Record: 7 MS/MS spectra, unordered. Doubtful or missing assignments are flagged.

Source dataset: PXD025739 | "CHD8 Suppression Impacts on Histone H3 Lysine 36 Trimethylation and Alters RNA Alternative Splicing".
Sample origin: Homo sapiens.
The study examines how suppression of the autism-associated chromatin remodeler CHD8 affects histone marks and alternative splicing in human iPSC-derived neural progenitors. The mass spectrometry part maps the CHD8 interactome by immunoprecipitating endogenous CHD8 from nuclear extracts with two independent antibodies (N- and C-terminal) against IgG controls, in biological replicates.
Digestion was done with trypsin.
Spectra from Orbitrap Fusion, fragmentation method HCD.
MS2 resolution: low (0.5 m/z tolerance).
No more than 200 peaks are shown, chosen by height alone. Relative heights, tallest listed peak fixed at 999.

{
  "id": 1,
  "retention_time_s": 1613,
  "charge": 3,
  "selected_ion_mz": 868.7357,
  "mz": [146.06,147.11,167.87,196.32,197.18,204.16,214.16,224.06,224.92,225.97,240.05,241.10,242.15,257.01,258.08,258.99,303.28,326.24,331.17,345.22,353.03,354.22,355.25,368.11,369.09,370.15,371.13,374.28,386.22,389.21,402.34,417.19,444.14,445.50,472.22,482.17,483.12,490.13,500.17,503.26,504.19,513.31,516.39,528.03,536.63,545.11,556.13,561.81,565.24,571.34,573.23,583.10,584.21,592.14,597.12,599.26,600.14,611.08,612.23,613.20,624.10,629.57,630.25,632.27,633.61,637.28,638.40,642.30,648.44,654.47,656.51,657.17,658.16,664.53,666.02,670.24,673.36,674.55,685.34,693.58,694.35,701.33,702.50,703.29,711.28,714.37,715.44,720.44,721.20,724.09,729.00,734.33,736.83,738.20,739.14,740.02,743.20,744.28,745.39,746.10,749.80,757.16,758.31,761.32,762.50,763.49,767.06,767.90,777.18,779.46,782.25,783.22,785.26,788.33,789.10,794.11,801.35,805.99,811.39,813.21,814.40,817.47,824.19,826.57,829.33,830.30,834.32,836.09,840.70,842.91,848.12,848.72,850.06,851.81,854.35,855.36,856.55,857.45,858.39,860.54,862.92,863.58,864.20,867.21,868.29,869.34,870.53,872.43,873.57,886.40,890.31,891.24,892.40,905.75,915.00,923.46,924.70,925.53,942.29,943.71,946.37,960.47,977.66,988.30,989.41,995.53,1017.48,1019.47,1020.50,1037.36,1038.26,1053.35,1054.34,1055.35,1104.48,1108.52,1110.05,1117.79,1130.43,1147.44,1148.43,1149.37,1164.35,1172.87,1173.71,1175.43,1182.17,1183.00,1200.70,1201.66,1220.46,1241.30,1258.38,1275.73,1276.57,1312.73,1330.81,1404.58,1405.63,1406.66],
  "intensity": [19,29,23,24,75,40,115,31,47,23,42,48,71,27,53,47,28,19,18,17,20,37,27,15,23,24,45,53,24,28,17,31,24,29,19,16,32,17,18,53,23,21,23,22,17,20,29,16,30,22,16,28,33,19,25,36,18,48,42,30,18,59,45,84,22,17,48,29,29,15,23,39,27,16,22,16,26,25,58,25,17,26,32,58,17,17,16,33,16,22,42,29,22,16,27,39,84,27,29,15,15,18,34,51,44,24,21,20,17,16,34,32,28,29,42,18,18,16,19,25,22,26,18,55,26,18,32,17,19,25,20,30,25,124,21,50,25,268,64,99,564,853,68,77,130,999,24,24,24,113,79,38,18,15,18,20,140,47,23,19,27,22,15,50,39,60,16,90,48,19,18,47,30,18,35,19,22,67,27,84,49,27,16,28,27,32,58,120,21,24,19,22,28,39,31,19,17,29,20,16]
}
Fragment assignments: 862.92 parent-H2O+++ | 857.45 b14++ | 924.70 y15++ | 214.16 a2 | 1019.47 y8 | 1147.44 y9 | 632.27 y5 | 890.31 y7 | 242.15 b2 | 503.26 y4 | 374.28 y3 | 761.32 y6 | 1148.43 y9 M+1 | 1020.50 y8 M+1 | 371.13 b3 | 891.24 y7 M+1 | 147.11 y1 | 1404.58 y11 | 303.28 y2 | 504.19 y4 M+1 | 1405.63 y11 M+1 | 500.17 b4
First choice: QLEEEKN[Deamidated]SLQEQQEEEEEARK
How sure: 70%
Alternative assignments: QLEEEKNSLQ[Deamidated]EQQEEEEEARK, 10%; QLEEEKNSLQEQ[Deamidated]QEEEEEARK, 5%; QLEEEKNSLQEQQ[Deamidated]EEEEEARK, 5%
Localization is not certain.
Source protein: Myosin-10 (MYH10, P35580); Taxon: Homo sapiens; Precursor neutral mass: 2603.185 Da

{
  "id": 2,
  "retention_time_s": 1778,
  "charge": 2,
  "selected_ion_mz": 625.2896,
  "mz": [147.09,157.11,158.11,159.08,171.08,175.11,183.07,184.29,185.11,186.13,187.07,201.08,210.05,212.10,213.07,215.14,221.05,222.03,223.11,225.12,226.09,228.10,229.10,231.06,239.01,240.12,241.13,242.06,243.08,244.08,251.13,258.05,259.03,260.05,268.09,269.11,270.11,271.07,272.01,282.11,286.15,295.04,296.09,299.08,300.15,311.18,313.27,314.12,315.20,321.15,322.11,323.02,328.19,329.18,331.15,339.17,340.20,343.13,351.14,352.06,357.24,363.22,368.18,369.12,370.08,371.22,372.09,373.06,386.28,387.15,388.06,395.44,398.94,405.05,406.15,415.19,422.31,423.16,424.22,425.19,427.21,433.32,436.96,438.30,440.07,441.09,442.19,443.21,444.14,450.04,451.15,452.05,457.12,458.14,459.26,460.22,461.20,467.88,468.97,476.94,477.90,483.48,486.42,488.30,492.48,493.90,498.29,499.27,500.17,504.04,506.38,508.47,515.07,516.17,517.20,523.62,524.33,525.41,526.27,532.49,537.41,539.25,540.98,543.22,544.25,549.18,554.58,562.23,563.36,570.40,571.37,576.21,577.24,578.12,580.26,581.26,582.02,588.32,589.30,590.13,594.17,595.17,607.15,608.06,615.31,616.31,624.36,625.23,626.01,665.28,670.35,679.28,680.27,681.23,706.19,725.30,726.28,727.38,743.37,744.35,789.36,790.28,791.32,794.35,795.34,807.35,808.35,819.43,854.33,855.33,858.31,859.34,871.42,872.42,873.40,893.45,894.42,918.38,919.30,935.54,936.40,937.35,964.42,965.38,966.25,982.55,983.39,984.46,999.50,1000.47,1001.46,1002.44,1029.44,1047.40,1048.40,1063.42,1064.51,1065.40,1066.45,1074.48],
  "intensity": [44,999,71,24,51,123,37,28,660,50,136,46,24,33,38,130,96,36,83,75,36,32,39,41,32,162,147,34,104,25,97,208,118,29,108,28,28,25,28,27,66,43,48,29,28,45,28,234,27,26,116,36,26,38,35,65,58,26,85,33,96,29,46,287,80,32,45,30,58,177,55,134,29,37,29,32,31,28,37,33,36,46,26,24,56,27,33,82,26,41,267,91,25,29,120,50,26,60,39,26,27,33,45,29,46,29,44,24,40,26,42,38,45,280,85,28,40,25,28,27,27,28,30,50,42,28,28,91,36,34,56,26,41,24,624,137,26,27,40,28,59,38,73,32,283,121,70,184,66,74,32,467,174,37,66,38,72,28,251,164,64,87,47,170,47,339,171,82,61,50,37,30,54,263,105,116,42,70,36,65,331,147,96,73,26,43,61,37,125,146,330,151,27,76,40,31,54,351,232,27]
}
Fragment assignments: 157.11 a2 | 185.11 b2 | 580.26 y4 | 679.28 y5 | 1065.40 y8 | 807.35 y6 | 936.40 y7 | 451.15 y3 | 314.12 b3 | 1066.45 y8 M+1 | 680.27 y5 M+1 | 808.35 y6 M+1 | 937.35 y7 M+1 | 581.26 y4 M+1 | 175.11 y1 | 322.11 y2 | 562.23 y4-H2O | 452.05 y3 M+1 | 790.28 y6-NH3 | 443.21 b4 | 918.38 y7-H2O | 286.15 a3 | 789.36 y6-H2O | 296.09 b3-H2O | 791.32 y6-NH3 M+1 | 563.36 y4-H2O M+1 | 415.19 a4 | 670.35 b6 | 444.14 b4 M+1
First choice: ALEQ[Deamidated]QVEEM[Oxidation]R
How sure: 90%
Alternative assignments: ALEQQ[Deamidated]VEEM[Oxidation]R, 5%
Localization is not certain.
Monoisotopic mass: 1248.5656 Da; Precursor error: -0.8 ppm; Intensity explained: 37%; Source protein: Myosin-10 (MYH10, P35580); Taxon: Homo sapiens; Precursor neutral mass: 1248.565 Da

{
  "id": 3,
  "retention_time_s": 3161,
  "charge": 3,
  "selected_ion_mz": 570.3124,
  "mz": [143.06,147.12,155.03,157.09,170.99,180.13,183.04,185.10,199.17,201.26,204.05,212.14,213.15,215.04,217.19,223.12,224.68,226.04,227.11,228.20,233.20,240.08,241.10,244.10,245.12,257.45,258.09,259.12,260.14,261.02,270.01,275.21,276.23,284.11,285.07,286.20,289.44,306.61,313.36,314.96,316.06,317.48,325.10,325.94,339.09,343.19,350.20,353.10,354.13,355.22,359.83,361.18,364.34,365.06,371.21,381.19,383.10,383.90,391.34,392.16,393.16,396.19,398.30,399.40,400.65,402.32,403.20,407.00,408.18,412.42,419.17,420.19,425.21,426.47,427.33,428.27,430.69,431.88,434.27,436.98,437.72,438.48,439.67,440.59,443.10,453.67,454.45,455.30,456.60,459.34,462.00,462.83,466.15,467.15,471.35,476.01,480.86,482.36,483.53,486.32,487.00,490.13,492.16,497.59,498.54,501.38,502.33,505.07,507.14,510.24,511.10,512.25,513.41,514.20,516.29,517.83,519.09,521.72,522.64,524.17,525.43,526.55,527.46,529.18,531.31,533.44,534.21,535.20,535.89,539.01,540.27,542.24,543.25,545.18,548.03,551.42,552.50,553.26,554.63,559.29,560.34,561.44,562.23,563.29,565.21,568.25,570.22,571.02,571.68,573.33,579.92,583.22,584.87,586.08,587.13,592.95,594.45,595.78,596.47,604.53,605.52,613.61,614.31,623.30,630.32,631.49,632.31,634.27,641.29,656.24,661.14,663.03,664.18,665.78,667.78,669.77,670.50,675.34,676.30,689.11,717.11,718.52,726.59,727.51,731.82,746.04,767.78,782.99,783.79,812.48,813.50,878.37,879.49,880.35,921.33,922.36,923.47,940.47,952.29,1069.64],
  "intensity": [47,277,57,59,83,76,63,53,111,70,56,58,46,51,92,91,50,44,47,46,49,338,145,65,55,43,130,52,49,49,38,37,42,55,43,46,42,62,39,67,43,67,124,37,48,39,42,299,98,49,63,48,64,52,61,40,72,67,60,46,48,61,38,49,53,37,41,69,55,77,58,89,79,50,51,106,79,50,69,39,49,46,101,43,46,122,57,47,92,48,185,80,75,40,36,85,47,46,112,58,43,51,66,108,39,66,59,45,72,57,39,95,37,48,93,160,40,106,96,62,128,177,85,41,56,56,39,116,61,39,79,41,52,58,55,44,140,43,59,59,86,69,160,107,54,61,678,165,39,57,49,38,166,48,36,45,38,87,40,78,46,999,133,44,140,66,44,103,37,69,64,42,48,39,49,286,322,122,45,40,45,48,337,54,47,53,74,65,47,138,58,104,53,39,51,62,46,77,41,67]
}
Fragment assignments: 613.61 y11++ | 240.08 b2-H2O | 726.59 y13++ | 353.10 b3-H2O | 669.77 y12++ | 147.12 y1 | 584.87 y10++ | 562.23 y5 | 517.83 b9++ | 812.48 y7 | 258.09 b2 | 675.34 y6 | 535.20 y9++ | 940.47 y8 | 371.21 b3 | 813.50 y7 M+1 | 361.18 y3 | 676.30 y6 M+1
First choice: EQLLGVQ[Deamidated]QHLSNTLK
How sure: 85%
Alternative assignments: EQLLGVQQ[Deamidated]HLSNTLK, 10%
Localization is not certain.
Monoisotopic mass: 1707.9155 Da; Precursor error: -0.1 ppm; Intensity explained: 24%; Source protein: Cytospin-A (SPECC1L, Q69YQ0); Taxon: Homo sapiens; Precursor neutral mass: 1707.915 Da

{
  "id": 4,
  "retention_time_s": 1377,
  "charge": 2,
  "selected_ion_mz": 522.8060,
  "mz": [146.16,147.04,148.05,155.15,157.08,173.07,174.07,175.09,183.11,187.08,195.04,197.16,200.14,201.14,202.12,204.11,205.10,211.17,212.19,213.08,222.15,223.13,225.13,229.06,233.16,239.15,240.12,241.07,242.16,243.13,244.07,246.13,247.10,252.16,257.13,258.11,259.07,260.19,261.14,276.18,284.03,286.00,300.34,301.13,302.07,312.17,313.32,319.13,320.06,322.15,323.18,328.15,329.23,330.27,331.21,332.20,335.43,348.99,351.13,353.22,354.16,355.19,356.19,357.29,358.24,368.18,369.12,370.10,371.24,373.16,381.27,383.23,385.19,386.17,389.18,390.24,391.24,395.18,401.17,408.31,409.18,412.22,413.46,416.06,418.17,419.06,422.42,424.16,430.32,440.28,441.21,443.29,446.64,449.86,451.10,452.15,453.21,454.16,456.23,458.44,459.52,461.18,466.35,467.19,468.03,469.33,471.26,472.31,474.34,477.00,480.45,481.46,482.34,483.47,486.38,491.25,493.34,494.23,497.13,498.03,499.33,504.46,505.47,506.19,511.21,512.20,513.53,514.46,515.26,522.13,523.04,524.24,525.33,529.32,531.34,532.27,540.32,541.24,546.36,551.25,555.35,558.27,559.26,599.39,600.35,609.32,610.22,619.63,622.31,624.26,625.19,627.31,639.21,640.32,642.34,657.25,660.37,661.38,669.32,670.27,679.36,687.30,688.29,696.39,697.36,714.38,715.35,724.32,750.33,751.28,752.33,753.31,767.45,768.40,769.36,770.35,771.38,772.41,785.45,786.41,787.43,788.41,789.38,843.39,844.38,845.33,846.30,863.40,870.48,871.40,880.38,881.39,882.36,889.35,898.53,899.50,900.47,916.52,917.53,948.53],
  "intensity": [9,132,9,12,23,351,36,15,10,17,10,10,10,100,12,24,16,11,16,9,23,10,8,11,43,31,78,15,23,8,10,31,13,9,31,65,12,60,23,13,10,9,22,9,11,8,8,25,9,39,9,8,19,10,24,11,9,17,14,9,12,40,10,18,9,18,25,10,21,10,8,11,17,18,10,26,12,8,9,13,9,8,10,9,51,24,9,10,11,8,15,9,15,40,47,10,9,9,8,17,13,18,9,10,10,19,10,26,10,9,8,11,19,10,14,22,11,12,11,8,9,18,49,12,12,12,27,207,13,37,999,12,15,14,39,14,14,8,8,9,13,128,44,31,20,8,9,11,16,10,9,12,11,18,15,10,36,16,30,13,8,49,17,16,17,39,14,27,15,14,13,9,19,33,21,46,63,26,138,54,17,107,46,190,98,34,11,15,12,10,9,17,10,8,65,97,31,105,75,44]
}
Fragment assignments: 785.45 b7 | 147.04 y1 | 788.41 y7 | 916.52 y8 | 899.50 y8-NH3 | 240.12 b2-NH3 | 917.53 y8 M+1 | 898.53 b8 | 771.38 y7-NH3 | 260.19 y2 | 786.41 b7 M+1 | 418.17 y4 | 789.38 y7 M+1 | 531.34 y5 | 714.38 b6 | 660.37 y6 | 768.40 b7-NH3 | 257.13 b2 | 239.15 b2-H2O | 900.47 y8-NH3 M+1 | 599.39 a5 | 772.41 y7-NH3 M+1 | 331.21 y3 | 769.36 b7-NH3 M+1 | 767.45 b7-H2O | 368.18 b3-NH3 | 697.36 b6-NH3 | 385.19 b3 | 661.38 y6 M+1 | 696.39 b6-H2O | 715.35 b6 M+1 | 532.27 y5 M+1 | 627.31 b5 | 609.32 b5-H2O
First choice: KQQQ[Deamidated]LSALK
How sure: 80%
Alternative assignments: KQQ[Deamidated]QLSALK, 15%
Localization is not certain.
Source protein: Myosin-10 (MYH10, P35580); Taxon: Homo sapiens; Precursor neutral mass: 1043.597 Da

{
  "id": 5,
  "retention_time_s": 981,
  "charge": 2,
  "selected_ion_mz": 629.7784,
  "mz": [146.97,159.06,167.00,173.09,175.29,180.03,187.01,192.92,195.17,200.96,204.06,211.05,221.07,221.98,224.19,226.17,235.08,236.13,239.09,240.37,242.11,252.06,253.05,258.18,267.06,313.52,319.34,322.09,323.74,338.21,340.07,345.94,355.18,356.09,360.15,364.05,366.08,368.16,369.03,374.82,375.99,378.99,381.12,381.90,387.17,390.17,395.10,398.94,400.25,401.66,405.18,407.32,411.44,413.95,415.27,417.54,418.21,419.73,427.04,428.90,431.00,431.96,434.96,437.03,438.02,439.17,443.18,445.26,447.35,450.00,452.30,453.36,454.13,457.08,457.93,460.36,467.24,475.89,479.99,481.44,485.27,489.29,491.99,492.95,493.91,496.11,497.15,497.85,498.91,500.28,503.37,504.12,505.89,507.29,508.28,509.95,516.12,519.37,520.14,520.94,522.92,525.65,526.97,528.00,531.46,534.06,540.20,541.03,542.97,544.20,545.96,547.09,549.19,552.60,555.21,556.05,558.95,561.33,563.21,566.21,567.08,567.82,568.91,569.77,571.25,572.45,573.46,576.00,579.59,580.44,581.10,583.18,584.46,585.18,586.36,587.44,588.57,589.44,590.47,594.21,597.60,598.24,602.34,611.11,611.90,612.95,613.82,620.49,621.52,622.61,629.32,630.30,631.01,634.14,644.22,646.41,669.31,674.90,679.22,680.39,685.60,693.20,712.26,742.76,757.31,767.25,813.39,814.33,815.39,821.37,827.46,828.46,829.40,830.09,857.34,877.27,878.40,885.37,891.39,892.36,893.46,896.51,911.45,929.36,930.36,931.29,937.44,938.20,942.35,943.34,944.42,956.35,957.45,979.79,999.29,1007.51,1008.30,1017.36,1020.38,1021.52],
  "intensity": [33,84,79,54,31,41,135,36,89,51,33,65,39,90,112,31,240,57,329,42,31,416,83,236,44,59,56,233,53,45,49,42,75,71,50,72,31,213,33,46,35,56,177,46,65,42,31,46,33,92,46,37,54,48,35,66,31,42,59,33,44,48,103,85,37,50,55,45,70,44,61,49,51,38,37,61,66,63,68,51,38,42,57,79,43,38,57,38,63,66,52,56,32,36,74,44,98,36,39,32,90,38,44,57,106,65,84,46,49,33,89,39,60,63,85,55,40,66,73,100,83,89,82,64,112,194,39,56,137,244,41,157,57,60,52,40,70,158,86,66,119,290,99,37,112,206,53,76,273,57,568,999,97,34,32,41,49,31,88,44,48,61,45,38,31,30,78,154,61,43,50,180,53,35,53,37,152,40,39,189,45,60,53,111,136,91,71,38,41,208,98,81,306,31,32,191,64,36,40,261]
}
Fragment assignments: 252.06 b2 | 235.08 b2-NH3 | 322.09 y2 | 1007.51 y8 | 381.12 b3 | 878.40 y7 | 566.21 y4 | 679.22 y5 | 563.21 b5-NH3 | 937.44 b8 | 680.39 y5 M+1 | 175.29 y1
First choice: NHEAQIQ[Deamidated]DM[Oxidation]R
How sure: 98%
Alternative assignments: none
Monoisotopic mass: 1257.5408 Da; Precursor error: +1.1 ppm; Intensity explained: 11%; Source protein: Myosin-10 (MYH10, P35580); Taxon: Homo sapiens; Precursor neutral mass: 1257.542 Da

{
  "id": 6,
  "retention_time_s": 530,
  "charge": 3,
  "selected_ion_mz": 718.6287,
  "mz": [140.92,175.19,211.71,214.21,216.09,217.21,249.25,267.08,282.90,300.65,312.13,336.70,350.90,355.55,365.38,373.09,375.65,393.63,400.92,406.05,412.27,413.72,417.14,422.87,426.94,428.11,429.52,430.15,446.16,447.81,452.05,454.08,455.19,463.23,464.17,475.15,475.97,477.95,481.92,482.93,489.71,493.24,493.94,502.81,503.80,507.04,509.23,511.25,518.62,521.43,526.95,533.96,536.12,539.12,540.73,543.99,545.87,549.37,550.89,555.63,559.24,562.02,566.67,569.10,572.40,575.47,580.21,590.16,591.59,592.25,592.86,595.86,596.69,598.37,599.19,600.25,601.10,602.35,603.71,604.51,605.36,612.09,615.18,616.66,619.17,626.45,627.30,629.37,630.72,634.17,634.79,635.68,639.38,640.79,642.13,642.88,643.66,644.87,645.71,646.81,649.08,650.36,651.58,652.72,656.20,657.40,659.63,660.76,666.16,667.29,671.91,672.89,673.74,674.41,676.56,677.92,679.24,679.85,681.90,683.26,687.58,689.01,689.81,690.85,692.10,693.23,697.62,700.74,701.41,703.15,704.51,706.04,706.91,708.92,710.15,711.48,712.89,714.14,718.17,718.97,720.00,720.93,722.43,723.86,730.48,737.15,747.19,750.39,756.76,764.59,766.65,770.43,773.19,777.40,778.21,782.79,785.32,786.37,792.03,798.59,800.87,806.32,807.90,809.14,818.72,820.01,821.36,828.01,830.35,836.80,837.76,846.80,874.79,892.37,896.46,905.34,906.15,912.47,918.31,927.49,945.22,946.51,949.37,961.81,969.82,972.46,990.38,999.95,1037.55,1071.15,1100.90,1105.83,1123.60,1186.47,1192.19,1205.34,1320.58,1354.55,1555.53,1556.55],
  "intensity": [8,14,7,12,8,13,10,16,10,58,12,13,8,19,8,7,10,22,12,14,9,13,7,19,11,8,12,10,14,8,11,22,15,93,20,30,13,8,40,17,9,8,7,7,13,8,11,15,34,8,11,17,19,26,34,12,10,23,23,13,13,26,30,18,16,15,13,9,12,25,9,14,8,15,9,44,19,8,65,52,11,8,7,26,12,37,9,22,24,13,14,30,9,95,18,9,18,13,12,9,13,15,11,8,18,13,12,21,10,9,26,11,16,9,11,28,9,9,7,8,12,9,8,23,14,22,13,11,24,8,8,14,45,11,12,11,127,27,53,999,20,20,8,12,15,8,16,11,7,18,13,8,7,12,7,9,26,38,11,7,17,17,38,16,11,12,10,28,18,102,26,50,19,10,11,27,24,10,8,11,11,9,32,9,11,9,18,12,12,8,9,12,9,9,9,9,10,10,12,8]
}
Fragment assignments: 712.89 parent-H2O+++ | 836.80 y18++ | 463.23 y5 | 603.71 b13++ | 300.65 y6++ | 846.80 b17++ | 600.25 y6 | 786.37 y8 | 949.37 y9 | 677.92 y14++ | 905.34 y19++ | 539.12 b5 | 464.17 y5 M+1 | 601.10 y6 M+1 | 874.79 b18++ | 990.38 b21++ | 511.25 a5 | 175.19 y1 | 1354.55 y14 | 1205.34 b13 | 1123.60 y11 | 918.31 b19++
First choice: SEQHGSSSGSSSSYGQ[Deamidated]HGSGSR
How sure: 95%
Alternative assignments: none
Monoisotopic mass: 2152.8642 Da; Precursor error: +0.0 ppm; Intensity explained: 19%; Source protein: Hornerin (HRNR, Q86YZ3); Taxon: Homo sapiens; Precursor neutral mass: 2152.864 Da

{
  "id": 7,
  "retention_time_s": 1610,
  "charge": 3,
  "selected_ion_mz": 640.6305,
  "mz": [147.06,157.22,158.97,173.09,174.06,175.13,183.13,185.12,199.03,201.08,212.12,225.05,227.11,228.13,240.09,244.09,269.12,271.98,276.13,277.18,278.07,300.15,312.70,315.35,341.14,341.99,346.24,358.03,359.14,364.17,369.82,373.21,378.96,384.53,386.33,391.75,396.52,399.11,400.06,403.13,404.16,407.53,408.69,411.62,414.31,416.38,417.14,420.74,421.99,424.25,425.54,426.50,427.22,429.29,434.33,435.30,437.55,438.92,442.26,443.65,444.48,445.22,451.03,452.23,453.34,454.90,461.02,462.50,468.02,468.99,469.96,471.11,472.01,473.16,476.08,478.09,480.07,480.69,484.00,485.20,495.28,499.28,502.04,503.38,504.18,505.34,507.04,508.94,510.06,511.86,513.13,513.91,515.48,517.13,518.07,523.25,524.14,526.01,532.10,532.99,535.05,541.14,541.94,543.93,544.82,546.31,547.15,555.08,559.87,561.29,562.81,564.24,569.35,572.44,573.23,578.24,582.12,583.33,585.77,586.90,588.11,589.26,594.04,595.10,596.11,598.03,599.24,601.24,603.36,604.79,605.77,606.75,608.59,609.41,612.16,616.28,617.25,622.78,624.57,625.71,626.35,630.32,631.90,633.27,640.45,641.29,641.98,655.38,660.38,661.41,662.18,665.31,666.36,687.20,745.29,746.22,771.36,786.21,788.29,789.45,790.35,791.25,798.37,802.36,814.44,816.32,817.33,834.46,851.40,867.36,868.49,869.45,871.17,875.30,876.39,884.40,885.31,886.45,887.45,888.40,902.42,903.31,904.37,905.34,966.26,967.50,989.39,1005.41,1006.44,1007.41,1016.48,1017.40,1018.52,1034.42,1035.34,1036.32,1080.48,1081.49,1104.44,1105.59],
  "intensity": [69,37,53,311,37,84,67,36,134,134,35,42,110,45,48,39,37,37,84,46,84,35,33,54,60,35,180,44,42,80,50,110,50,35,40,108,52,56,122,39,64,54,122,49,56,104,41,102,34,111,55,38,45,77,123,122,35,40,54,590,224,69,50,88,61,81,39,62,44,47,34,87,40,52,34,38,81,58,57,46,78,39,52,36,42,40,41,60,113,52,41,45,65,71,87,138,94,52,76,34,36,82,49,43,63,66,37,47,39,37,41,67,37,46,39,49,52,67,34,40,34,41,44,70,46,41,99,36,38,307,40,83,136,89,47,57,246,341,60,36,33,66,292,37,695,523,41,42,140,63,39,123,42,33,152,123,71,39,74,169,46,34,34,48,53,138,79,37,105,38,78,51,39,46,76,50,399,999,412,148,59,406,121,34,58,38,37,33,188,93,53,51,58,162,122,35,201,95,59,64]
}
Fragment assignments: 886.45 y8 | 443.65 y8++ | 903.31 b8 | 617.25 b5 | 346.24 y3 | 789.45 y7 | 1034.42 b9 | 745.29 b6 | 660.38 y6 | 816.32 b7 | 201.08 b3++ | 408.69 b7++ | 1035.34 b9 M+1 | 904.37 b8 M+1 | 373.21 a3 or b6++ | 599.24 b5-H2O | 452.23 b8++ | 817.33 b7 M+1 | 546.31 y5 | 661.41 y6 M+1 | 790.35 y7 M+1
First choice: ERN[Deamidated]TDQASMPENTVAQK
How sure: 80%
Alternative assignments: ERNTDQ[Deamidated]ASMPENTVAQK, 10%
Localization is not certain.
Source protein: Myosin-10 (MYH10, P35580); Taxon: Homo sapiens; Precursor neutral mass: 1918.870 Da